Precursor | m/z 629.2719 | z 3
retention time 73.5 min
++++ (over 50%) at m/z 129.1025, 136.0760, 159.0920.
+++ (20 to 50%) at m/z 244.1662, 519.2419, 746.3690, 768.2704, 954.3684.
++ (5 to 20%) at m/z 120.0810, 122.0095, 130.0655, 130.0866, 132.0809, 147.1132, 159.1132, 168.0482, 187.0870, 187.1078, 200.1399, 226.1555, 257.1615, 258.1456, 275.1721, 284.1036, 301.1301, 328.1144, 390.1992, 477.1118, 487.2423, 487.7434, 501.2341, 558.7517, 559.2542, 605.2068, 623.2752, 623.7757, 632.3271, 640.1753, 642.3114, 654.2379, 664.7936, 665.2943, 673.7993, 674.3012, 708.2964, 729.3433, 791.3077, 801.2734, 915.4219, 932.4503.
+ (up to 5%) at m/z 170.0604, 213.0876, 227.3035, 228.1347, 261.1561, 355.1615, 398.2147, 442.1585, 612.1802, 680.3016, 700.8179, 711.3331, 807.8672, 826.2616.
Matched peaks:
129.1025: y1-H2O
130.0866: y1-NH3
136.0760: imm Y
147.1132: y1
159.0920: imm W
159.1132: a2
187.0870: y3-NH3++
187.1078: b2
200.1399: NI-CO internal
213.0876: PD internal
226.1555: KP internal
228.1347: NI internal
257.1615: y2-H2O
258.1456: y2-NH3
275.1721: y2
301.1301: WN internal
328.1144: PDD internal
390.1992: y3
477.1118: PDDC(mmts) internal
501.2341: y4-H2O
519.2419: y4
623.2752: p-H2O+++
632.3271: y5
640.1753: PDDC(mmts)Y internal
642.3114: b6
729.3433: y6-NH3
746.3690: y6
791.3077: b7
915.4219: y7-NH3
932.4503: y7
954.3684: b8
Putative IDs:
* SVKPDDC(mmts)YWNIEDQK [very high]
Chemical formula: C81H120N20O28S2
Matched intensity: 65%
Neutral mass: 1884.794 Da

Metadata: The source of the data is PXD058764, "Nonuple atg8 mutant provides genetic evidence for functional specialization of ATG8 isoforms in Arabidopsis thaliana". The sample is from Arabidopsis thaliana. Recorded for this sample: strain: Col-0; material: seedlings, 7-day-old; extract: streptavidin pull-down of biotinylated proteins, on-bead trypsin digest. Digestion of the proteins employed trypsin. Setup: Orbitrap Exploris 480, HCD.